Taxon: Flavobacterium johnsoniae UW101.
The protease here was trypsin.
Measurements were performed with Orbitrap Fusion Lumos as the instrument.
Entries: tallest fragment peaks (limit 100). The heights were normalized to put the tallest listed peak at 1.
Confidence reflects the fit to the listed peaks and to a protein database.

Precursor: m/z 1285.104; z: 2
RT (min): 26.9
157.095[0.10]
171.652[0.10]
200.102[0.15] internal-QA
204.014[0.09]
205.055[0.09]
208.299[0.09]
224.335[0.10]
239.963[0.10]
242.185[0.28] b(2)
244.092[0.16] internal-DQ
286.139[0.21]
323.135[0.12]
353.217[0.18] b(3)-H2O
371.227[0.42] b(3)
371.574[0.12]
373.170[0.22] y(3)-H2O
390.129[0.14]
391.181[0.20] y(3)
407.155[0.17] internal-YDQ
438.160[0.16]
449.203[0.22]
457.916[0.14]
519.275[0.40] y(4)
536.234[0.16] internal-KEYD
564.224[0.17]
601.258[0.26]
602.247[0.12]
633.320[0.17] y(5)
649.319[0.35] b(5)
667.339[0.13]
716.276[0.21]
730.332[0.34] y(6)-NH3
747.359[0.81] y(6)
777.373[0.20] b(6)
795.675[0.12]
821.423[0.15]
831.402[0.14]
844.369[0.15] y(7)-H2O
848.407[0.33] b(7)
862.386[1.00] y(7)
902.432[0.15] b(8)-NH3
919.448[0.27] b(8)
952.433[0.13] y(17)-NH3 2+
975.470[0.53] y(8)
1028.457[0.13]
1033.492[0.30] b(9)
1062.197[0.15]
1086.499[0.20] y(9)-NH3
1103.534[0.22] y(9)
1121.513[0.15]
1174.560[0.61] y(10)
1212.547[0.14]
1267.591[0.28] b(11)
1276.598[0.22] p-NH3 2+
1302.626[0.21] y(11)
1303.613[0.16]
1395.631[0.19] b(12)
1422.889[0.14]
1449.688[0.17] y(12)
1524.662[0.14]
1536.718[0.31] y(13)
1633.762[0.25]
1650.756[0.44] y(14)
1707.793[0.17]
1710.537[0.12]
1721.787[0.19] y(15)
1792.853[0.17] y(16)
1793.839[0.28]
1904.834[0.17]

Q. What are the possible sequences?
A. LKEYDQAANSFQAQIDNNKEDK
P(correct): 99%
Other candidates: none close

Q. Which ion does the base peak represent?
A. It is y(7) at m/z 862.386: the last 7 residues (DNNKEDK), charge 1+.

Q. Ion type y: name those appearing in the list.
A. y3, y4, y5, y6, y7, y8, y9, y10, y11, y12, y13, y14, y15 and y16.

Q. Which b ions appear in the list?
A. b2, b3, b5, b6, b7, b8, b9, b11 and b12.

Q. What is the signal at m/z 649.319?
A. m/z 649.319 is assigned as b(5), that is, the first 5 residues (LKEYD), charge 1+.